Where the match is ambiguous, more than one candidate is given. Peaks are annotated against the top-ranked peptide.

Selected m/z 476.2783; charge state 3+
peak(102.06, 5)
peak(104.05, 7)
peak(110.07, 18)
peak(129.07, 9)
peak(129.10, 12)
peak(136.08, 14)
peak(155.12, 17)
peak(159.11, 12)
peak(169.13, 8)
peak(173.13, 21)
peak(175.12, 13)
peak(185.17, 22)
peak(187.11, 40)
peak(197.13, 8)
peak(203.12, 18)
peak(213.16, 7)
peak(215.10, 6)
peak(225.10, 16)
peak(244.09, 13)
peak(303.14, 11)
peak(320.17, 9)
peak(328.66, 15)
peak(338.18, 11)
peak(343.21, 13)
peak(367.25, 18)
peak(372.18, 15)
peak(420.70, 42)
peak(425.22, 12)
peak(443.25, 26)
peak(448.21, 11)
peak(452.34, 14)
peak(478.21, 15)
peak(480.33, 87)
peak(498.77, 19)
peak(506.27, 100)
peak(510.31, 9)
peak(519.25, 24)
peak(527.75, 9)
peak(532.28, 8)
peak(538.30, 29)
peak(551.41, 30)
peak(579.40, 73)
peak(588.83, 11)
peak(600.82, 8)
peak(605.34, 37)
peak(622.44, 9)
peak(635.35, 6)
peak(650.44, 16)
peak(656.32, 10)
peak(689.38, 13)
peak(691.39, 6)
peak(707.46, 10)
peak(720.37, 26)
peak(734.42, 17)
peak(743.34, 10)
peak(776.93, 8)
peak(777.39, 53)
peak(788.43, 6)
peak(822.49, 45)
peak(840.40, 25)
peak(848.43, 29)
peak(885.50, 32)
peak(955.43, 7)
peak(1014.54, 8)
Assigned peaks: 506.27 y_4 | 480.33 b_4 | 579.40 b_5 | 777.39 y_7 | 822.49 b_8 | 187.11 y_2 | 605.34 y_5 | 551.41 a_5 | 848.43 y_8 | 720.37 y_6 | 185.17 int(LV-CO) | 367.25 b_3 | 650.44 b_6 | 136.08 immonium Y | 452.34 a_4 | 343.21 y_3 | 244.09 int(AGD) | 175.12 b_3-H2O++ | 707.46 b_7 | 320.17 int(YR) | 129.07 int(AG) | 622.44 a_6 | 213.16 int(LV) | 215.10 int(DV)
Candidate: RPLLVAGDVYRPA
Conf.: 0.99
Alternative assignments: none close
Calculated mass: 1425.8092 Da
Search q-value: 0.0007
Peptide ends: one end was not made by the enzyme

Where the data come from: The sample was obtained from Desulfofundulus sp. TPOSR. Recorded for this sample: strain: TPOSR (DSM 110707); genome: GCF_011393055.1; material: cells; treatment: lactate (20 mM) as electron donor; time: mid-exponential phase. Proteins were subjected to digestion with trypsin. The instrument was Orbitrap Exploris 480, and the fragmentation method was HCD.